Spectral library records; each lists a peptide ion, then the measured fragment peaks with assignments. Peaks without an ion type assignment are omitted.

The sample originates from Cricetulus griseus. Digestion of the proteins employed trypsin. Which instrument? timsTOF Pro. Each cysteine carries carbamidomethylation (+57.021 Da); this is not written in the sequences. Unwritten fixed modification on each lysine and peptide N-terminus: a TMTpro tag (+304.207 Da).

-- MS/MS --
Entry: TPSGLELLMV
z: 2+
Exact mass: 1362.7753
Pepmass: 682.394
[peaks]
102.055; 3 [immonium E]
104.052; 4 [immonium M]
249.129; 4 [y2]
406.263; 18 [b1]
572.336; 2 [b3-H2O]
590.349; 8 [b3]
629.358; 7 [b4-H2O]
647.366; 57 [b4]
742.438; 1 [b5-H2O]
760.450; 57 [b5]
861.497; 12 [a6]
889.496; 100 [b6]
974.589; 2 [a7]
984.566; 2 [b7-H2O]
1002.579; 28 [b7]
1115.669; 3 [b8]
Certainty: 99%